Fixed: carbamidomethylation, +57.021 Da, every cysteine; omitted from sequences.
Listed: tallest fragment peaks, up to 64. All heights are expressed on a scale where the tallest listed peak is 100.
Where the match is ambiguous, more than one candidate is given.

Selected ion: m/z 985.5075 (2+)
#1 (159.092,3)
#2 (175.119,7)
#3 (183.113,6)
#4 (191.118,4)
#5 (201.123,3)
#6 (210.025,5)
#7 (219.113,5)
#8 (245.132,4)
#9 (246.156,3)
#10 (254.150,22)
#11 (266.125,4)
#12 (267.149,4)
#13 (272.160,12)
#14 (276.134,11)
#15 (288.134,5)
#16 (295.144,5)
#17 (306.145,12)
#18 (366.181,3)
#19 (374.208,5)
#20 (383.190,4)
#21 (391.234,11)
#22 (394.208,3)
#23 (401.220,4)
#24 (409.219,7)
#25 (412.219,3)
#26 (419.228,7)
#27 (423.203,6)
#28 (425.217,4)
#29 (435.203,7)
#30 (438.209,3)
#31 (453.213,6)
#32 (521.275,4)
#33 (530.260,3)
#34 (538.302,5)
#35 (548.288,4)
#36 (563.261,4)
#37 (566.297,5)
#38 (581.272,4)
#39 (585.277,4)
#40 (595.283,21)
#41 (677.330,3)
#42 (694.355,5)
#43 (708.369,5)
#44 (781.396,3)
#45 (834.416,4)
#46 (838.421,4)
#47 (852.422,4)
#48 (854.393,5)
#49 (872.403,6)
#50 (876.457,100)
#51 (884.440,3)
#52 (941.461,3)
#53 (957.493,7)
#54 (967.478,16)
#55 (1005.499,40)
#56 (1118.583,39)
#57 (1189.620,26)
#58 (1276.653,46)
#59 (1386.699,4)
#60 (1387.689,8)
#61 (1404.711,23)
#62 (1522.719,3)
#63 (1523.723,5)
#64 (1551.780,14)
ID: LSAFFQSALEPAIGEYAR
Chance of being right: 0.99
Mods: none | Calculated monoisotopic mass: 1968.9945 Da | Precursor mass error: +3.0 ppm | Intensity explained: 81% | Bonds covered: 14 of 17 | Protein match: Arachidonate 5-lipoxygenase (PLOB_00035585, A0ABN8N1B6) | Protein's organism: Porites lobata | Measured neutral mass: 1969.000 Da
Ions assigned: 175.12 [y1] | 246.16 [y2] | 409.22 [y3] | 595.28 [y5] | 708.37 [y6] | 876.46 [y8] | 1005.50 [y9] | 1118.58 [y10] | 1189.62 [y11] | 1276.65 [y12] | 1404.71 [y13] | 1551.78 [y14] | 201.12 [b2] | 272.16 [b3] | 419.23 [b4] | 566.30 [b5] | 694.36 [b6] | 852.42 [b8] | 1386.70 [y13-H2O] | 1387.69 [y13-NH3] | 183.11 [b2-H2O] | 254.15 [b3-H2O] | 401.22 [b4-H2O] | 548.29 [b5-H2O] | 677.33 [b6-NH3] | 834.42 [b8-H2O] | 391.23 [a4] | 538.30 [a5] | 191.12 [int. AF-CO] | 219.11 [int. AF] | 267.15 [int. FF-CO] | 276.13 [int. FQ] | 288.13 [int. SAF-H2O] | 295.14 [int. FF] | 306.15 [int. SAF] | 366.18 [int. AFF] | 423.20 [int. FFQ] | 453.21 [int. SAFF]

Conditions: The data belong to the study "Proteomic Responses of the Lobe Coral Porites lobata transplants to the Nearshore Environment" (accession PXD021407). Species of origin: Porites lobata. Recorded for this sample: material: coral fragment; extract: host S9 post-mitochondrial protein fraction, tryptic digest. The enzyme used for digestion was trypsin. Note that the data were acquired on Q Exactive with HCD fragmentation.